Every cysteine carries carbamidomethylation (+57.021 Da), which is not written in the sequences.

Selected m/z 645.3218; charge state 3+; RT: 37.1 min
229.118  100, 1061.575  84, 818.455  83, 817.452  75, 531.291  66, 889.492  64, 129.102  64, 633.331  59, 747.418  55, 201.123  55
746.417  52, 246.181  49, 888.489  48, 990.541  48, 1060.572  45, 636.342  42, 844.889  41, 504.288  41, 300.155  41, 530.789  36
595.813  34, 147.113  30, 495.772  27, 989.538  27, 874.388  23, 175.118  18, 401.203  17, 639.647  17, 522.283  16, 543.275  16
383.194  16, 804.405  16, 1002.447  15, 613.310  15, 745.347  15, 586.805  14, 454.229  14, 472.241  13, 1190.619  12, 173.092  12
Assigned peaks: 147.113: y1 +K | 246.181: y2 +V | 804.405: y7 | 530.789: y9(2+) +QK | 745.347: b7 | 874.388: b8 +E | 1002.447: b9 +Q | 844.889: b15(2+) | 129.102: y1-18 | 639.647: parent-17(3+)
Candidate peptides:
1) RDDVTSAEQKENTVDVK, 90%
Modifications: none
Chemical formula: C78H132N24O33
Theoretical neutral mass: 1932.9389 Da
Matched intensity: 20%
Backbone bonds with an ion: 6 of 16
Taxon: Bacteroides intestinalis
Observed mass: 1932.944 Da
Apparently also in the isolation window: VEATAAIEGSGKR (2+), giving 175.118: y1 | 229.118: b2 | 300.155: b3 | 401.203: b4 | 472.241: b5 | 504.288: y5 | 543.275: b6 | 633.331: y6 | 746.417: y7 | 817.452: y8 | 888.489: y9 | 989.538: y10 | 1060.572: y11

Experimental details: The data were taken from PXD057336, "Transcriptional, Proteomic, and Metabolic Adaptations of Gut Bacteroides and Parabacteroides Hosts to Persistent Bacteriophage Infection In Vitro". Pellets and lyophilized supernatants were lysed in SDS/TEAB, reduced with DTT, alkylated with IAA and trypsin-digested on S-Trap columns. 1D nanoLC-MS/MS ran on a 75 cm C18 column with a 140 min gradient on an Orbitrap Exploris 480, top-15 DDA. Proteolysis: trypsin. Mass spectrometer Orbitrap Exploris 480, fragmentation HCD.